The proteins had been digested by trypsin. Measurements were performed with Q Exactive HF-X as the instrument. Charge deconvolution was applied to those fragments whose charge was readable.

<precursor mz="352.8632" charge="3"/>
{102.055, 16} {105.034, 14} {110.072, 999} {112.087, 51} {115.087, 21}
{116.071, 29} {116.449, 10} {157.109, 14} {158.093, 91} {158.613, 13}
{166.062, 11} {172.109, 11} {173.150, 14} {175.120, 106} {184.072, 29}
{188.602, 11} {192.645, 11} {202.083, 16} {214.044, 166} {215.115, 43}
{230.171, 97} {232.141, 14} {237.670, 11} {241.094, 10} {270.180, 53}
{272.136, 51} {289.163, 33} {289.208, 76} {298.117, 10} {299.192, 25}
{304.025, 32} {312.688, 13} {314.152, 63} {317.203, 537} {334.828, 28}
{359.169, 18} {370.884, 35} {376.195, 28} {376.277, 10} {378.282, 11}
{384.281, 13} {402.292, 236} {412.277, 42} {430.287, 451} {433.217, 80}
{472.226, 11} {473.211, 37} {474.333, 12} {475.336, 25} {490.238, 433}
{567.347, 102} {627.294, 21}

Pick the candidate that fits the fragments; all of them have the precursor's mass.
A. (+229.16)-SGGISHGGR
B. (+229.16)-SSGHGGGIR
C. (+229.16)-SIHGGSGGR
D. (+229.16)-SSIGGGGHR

Candidate C: (+229.16)-SIHGGSGGR. Counting the matched b and y ions gives 4 for A, 2 for B, 13 for C and 2 for D.

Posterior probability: 99%
What each peak is: imm(H) 110.072; imm(R-NH3) 112.087; y(1)-H2O 157.109; y(1)-NH3 158.093; y(1) 175.120; int GGS-H2O 184.072; y(4)^2 188.602; int GGS 202.083; y(2)-NH3 215.115; whole tag 230.171; y(2) 232.141; y(3)-NH3 272.136; y(3) 289.163; a(1) 289.208; b(4)^2 312.688; y(7)^2 314.152; b(1) 317.203; y(4)-NH3 359.169; y(4) 376.195; a(2) 402.292; b(2)-H2O 412.277; b(2) 430.287; y(5) 433.217; y(6)-H2O 472.226; y(6)-NH3 473.211; y(6) 490.238; b(3) 567.347; y(7) 627.294